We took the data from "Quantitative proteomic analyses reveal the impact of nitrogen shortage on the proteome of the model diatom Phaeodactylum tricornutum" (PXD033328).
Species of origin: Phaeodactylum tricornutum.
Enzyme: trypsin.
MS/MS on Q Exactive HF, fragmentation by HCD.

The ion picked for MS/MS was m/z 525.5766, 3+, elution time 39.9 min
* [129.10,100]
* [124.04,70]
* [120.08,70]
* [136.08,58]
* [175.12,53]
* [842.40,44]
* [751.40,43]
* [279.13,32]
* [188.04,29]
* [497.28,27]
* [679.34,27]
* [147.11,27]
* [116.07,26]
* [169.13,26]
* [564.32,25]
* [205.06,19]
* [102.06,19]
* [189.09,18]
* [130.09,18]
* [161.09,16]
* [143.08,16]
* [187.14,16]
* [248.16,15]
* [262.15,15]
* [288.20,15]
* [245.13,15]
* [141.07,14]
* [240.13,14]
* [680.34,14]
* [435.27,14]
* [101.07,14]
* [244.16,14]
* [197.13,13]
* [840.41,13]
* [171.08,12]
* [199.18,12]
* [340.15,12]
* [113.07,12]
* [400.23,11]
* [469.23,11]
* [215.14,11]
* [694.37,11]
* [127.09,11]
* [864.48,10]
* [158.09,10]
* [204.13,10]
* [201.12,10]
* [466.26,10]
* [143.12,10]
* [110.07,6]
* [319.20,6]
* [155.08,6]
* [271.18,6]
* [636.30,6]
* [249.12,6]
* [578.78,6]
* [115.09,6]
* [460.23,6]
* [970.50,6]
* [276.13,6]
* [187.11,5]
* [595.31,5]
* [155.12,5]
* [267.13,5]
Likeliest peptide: GM(ox)VDGEKYDEFIR (99%)
Modifications: oxidation on M2; Molecular formula: C68H103N17O24S; Share of listed intensity explained: 34%; Bond coverage: 10 of 12; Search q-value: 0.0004; From protein: Phytanoyl-CoA dioxygenase family protein (PHATRDRAFT_37164, B7G2B1); Location: 196-208; Precursor neutral mass: 1573.708 Da; Stretches of unproven order: G1-M2, G5-E6
Assignments:
102.06  imm. E
120.08  imm. F
136.08  imm. Y
141.07  b2-CH4SO+
158.09  y1-NH3+
175.12  y1+
205.06  b2+
240.13  b3-CH4SO+
271.18  y2-NH3+
276.13  a3+
288.20  y2+
435.27  y3+
564.32  y4+
578.78  y9++
636.30  y10++
679.34  y5+
842.40  y6+
970.50  y7+